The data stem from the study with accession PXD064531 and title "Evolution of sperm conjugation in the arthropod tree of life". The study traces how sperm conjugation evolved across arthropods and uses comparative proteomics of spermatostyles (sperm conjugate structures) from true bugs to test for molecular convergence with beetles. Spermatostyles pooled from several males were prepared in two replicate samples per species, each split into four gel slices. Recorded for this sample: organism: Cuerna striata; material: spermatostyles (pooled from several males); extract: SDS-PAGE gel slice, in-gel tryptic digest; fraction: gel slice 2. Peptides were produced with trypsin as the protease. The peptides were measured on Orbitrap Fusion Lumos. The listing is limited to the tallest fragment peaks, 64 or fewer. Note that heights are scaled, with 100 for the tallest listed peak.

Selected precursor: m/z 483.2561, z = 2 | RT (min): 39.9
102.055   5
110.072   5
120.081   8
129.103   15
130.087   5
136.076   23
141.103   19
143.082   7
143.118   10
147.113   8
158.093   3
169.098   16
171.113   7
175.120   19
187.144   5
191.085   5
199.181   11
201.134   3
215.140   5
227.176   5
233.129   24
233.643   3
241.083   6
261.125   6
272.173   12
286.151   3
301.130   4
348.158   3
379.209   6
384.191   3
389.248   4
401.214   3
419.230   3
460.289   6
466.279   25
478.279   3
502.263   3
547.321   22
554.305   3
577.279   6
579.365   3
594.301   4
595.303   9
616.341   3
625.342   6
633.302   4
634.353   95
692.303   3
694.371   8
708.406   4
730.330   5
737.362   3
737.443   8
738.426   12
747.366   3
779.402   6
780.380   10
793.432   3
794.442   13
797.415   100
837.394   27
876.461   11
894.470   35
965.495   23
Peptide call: APYSSATIR
Reliability: firm
Competing matches: none
Elemental formula: C42H68N12O14
Error: -0.2 ppm
From protein: Serine/threonine-protein kinase ULK3 (g.13142, A0A1B6G9K0)
Protein positions: 221-229
Precursor neutral mass: 964.498 Da
Residues the ladder does not order: T7-I8
Fragment assignments: 136.076 -> immonium Y; 141.103 -> a2; 158.093 -> y1-NH3; 169.098 -> b2; 175.120 -> y1; 187.144 -> internal-TI-CO; 215.140 -> internal-TI; 233.129 -> internal-PY-CO; 261.125 -> internal-PY; 348.158 -> internal-PYS; 389.248 -> y3; 460.289 -> y4; 547.321 -> y5; 616.341 -> y6-H2O; 634.353 -> y6; 779.402 -> y7-H2O; 797.415 -> y7; 876.461 -> y8-H2O; 894.470 -> y8